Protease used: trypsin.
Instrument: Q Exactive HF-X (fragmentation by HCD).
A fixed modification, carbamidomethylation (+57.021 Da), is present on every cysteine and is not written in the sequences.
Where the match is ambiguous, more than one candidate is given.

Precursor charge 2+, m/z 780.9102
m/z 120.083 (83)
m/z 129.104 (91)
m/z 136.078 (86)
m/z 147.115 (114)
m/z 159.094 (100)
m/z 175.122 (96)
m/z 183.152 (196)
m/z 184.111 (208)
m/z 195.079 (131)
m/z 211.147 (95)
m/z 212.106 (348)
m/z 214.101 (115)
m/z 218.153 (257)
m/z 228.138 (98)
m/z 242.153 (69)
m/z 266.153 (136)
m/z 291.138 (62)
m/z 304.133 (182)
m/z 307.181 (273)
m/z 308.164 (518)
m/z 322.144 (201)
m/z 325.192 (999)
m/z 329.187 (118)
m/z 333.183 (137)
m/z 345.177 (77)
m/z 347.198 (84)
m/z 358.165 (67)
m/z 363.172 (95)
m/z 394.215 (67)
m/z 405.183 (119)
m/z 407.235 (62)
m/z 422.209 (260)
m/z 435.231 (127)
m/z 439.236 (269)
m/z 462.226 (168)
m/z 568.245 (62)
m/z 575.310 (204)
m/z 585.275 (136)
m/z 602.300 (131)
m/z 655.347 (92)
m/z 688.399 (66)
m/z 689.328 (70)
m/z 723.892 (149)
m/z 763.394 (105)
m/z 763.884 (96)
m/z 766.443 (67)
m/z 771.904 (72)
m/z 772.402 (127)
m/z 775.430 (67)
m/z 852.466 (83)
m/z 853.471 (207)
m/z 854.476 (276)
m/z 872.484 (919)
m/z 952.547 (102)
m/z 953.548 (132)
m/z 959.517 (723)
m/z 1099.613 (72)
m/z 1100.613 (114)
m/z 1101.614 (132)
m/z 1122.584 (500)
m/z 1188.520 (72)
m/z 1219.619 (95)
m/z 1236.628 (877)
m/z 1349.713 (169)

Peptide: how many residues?
Residues: 14.

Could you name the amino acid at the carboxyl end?
Lysine, symbol K.

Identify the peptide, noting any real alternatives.
1. NPINYSPSLLEDAK | 0.99

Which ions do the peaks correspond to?
129.104 y1-18
136.078 Imm-Y
147.115 y1
183.152 internal PI-28
184.111 a2
195.079 b2-17
211.147 internal PI
212.106 b2
218.153 y2
228.138 internal IN
307.181 b3-18
308.164 b3-17
325.192 b3
333.183 y3
358.165 internal LED
422.209 b4-17
439.236 b4
462.226 y4
575.310 y5
585.275 b5-17
602.300 b5
688.399 y6
689.328 b6
723.892 y13^2
771.904 parent-18^2
772.402 parent-17^2
775.430 y7
854.476 y8-18
872.484 y8
959.517 y9
1122.584 y10
1236.628 y11
1349.713 y12

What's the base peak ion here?
That peak, m/z 325.192, is b3: the first 3 residues (NPI), charge 1+.

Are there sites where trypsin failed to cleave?
Zero missed sites.